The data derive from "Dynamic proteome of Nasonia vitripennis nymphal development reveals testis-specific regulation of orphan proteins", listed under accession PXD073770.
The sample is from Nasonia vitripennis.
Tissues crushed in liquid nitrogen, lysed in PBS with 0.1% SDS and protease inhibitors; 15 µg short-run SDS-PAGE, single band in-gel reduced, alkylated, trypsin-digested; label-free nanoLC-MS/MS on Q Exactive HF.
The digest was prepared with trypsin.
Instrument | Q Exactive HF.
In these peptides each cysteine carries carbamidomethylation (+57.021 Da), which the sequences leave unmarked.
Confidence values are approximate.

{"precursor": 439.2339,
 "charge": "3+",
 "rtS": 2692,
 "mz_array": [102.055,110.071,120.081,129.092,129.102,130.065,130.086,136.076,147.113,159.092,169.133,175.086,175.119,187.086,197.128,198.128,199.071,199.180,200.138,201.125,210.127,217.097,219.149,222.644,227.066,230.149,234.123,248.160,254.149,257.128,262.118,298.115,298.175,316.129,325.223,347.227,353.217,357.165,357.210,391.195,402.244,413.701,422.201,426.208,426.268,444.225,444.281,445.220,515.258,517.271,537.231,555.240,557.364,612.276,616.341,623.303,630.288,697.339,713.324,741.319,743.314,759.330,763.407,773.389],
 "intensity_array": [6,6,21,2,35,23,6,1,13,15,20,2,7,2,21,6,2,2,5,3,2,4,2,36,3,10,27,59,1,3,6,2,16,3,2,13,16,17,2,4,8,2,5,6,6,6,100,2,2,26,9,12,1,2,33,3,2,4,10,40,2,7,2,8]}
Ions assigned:
a1: 102.055
y1-H2O: 129.102
y1-NH3: 130.086
y1: 147.113
immonium W: 159.092
internal PV-CO: 169.133
internal PV: 197.128
internal AK: 200.138
internal VT: 201.125
y4²⁺: 222.644
b2-H2O: 227.066
y2-H2O: 230.149
y2: 248.160
internal PVT: 298.175
internal EW: 316.129
y3: 347.227
y4-H2O: 426.268
internal KEW: 444.225
y4: 444.281
internal AKEW: 515.258
b5-H2O: 555.240
y5: 557.364
b6-H2O: 741.319
b6: 759.330
Call: EDAKEWIPVTK
Match probability: 99%
Modified residues: none
Elemental formula: C60H94N14O19
Precursor mass error: -1.6 ppm
Intensity explained: 61%
Protein match: Small ribosomal subunit protein uS5 (100115790, A0A7M7G622)
Position in protein: 44-54
Organism: Nasonia vitripennis
Order taken from the database: E1-W6